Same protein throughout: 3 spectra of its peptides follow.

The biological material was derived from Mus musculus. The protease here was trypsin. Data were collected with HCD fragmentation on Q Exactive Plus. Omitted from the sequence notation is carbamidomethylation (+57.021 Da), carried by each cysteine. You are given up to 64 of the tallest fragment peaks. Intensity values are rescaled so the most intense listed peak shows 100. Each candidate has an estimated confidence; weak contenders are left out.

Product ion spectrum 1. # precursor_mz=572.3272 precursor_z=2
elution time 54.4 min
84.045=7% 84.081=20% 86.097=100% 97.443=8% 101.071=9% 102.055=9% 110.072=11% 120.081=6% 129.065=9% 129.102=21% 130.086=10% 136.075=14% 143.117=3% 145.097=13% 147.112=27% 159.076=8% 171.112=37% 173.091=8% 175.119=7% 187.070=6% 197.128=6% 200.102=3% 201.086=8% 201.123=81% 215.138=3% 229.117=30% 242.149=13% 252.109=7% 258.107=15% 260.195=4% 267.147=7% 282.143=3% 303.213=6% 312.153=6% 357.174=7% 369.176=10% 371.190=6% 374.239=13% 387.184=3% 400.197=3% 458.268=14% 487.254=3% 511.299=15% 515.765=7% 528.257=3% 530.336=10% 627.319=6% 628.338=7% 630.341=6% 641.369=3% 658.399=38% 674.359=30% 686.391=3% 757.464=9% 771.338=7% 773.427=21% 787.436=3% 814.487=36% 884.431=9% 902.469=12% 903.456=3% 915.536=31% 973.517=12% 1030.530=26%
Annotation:
147.11 y1
303.21 y2
530.34 y4
658.40 y5
757.46 y6
814.49 y7
915.54 y8
458.27 y8^2+
229.12 b2
387.18 b4
129.10 y1-H2O
130.09 y1-NH3
641.37 y5-NH3
312.15 b3-H2O
369.18 b4-H2O
201.12 a2
159.08 TG internal
197.13 LT-H2O internal
215.14 LT internal
84.05 Imm-Q-NH3
84.08 Imm-K-NH3
86.10 Imm-L/I
101.07 Imm-Q
Call: DLTGVQNLRK 99%
Looks chimeric with: IGAEVYHNLK (2+), giving b2 171.11, b3 242.15, y2 260.20, b4 371.19, y3 374.24, y4 511.30, y5 674.36, y6 773.43, y7 902.47, y9 1030.53

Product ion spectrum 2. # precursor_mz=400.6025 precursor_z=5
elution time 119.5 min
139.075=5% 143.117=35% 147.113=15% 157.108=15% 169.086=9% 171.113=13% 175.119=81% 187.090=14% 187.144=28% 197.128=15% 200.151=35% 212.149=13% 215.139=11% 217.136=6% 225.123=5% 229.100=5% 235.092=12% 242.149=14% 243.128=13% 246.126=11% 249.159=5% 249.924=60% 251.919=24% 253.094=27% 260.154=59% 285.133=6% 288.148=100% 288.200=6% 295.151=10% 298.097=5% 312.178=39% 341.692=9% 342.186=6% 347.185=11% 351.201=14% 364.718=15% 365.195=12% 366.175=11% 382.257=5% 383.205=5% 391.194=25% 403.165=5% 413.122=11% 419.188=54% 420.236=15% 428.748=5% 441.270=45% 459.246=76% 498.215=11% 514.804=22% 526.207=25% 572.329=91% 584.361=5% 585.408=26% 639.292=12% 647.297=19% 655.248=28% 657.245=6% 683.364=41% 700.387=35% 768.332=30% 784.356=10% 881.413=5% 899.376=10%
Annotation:
175.12 y1
312.18 y2
459.25 y3
572.33 y4
700.39 y5
288.15 b2
419.19 b3
647.30 b5
784.36 b6
157.11 y1-H2O
295.15 y2-NH3
683.36 y5-NH3
342.19 y5-NH3^2+
260.15 a2
391.19 a3
242.15 LQ internal
253.09 DH internal
285.13 FH internal
298.10 HC internal
366.18 LDH internal
403.17 CLE internal
413.12 DHC internal
526.21 LDHC internal
Call: RMMLDHCLELQLFHR 99%

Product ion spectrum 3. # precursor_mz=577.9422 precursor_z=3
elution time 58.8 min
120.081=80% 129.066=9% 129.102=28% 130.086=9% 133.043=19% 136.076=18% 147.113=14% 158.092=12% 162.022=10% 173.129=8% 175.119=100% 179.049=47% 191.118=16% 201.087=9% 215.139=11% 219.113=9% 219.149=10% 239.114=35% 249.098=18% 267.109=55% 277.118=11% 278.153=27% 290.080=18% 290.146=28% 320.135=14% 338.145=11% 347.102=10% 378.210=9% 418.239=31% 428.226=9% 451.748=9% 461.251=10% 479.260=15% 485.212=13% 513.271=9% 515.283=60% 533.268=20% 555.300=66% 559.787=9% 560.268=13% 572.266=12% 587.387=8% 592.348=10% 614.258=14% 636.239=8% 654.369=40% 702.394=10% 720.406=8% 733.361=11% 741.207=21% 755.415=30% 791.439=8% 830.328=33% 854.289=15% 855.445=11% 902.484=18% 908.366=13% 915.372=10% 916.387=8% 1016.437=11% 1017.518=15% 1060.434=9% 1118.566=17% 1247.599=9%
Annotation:
175.12 y1
290.15 y2
418.24 y3
555.30 y4
278.15 y4^2+
654.37 y5
755.42 y6
378.21 y6^2+
902.48 y7
451.75 y7^2+
1017.52 y8
1118.57 y9
559.79 y9^2+
1247.60 y10
733.36 y12^2+
267.11 b2
338.15 b3
485.21 b4
614.26 b5
830.33 b7
158.09 y1-NH3
249.10 b2-H2O
320.14 b3-H2O
1060.43 b9-H2O
239.11 a2
572.27 precursor-NH3^3+
191.12 AF-CO internal
201.09 EA internal
219.11 AF internal
277.12 FE internal
120.08 Imm-F
Call: HEAFETDFTVHKDR 99%

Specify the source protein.
Spectrin alpha chain, non-erythrocytic 1 (Sptan1, P16546).